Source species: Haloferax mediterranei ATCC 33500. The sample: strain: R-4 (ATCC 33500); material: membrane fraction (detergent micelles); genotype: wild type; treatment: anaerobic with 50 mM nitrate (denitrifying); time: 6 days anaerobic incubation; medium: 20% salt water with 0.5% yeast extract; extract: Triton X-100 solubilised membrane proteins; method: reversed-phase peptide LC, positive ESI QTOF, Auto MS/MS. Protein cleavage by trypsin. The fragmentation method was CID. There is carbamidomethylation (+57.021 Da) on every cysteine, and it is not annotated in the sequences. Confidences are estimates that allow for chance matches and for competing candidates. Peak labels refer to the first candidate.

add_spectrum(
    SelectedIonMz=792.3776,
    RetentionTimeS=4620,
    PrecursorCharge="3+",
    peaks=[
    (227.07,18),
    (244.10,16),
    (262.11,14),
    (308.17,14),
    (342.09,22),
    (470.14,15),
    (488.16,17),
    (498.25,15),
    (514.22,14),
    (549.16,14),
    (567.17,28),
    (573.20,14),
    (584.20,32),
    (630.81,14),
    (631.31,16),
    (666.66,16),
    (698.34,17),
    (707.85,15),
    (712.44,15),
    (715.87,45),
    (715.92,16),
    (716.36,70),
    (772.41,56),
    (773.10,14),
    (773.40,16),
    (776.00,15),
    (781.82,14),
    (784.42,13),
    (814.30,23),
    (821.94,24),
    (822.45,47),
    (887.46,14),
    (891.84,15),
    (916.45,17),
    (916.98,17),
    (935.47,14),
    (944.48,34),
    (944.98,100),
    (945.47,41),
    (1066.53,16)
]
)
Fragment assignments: 498.25 y8^2; 630.81 y11^2; 772.41 y14^2; 821.94 y15^2; 887.46 y16^2; 944.48 y18^2; 488.16 b4; 227.07 b2-18; 342.09 b3-18; 470.14 b4-18; 584.20 b6-18; 814.30 b8-18; 308.17 int GLH; 631.31 y11^2+i
Top candidate: EDDQGGMVIGLHAGPN[+0.9840]GQIFYR
ID confidence: favoured
Could also be: EDDQGGMVIGLHAGPNGQ[+0.9840]IFYR (outside chance)
The site of the modification is ambiguous.
Observed mass: 2374.111 Da